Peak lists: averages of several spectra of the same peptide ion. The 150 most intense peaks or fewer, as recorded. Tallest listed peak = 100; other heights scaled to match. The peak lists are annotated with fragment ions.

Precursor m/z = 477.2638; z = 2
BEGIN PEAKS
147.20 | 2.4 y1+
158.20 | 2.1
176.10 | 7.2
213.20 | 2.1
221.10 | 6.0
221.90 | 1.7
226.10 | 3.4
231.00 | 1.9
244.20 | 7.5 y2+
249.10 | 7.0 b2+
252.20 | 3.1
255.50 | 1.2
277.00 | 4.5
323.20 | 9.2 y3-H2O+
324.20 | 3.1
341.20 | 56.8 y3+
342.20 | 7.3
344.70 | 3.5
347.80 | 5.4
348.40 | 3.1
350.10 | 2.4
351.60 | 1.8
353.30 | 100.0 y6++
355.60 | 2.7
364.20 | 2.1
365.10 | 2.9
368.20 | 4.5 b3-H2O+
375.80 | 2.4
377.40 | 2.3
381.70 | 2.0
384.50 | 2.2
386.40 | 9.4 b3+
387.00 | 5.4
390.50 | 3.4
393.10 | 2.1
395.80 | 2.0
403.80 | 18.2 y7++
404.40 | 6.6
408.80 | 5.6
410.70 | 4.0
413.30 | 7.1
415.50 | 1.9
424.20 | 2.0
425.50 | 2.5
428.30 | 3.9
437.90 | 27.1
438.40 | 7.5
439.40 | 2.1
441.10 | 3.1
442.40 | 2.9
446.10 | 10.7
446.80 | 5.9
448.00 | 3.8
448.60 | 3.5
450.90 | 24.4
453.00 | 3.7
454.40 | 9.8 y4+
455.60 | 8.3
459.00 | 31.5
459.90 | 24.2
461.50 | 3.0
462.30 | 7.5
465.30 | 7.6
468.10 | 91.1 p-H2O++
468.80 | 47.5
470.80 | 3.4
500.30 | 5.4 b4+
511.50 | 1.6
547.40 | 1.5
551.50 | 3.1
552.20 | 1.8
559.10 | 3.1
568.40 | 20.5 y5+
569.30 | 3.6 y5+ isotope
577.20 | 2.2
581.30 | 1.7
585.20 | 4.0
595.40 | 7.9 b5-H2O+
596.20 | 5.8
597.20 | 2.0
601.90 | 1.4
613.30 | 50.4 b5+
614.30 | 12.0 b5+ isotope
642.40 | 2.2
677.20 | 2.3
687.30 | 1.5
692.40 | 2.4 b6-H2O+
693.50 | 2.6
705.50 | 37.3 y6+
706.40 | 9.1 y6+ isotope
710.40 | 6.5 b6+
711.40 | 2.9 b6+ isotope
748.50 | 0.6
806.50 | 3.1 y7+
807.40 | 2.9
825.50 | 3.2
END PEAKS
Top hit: FTHNLPPK
Certainty: near certain
Formula: C45H68N12O11 | Theoretical neutral mass: 952.5131 Da | Explained intensity: 55% | Cleavages seen: 7 of 7 | Protein: Large ribosomal subunit protein eL33A (rpl35b, Q9USX4) | Position in protein: 86-93 | Taxon: Schizosaccharomyces pombe | Order not shown by the fragments: none

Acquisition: Organism(s): Schizosaccharomyces pombe. MS/MS fragmentation: CID. Expect fragment mass errors of up to 0.5 m/z.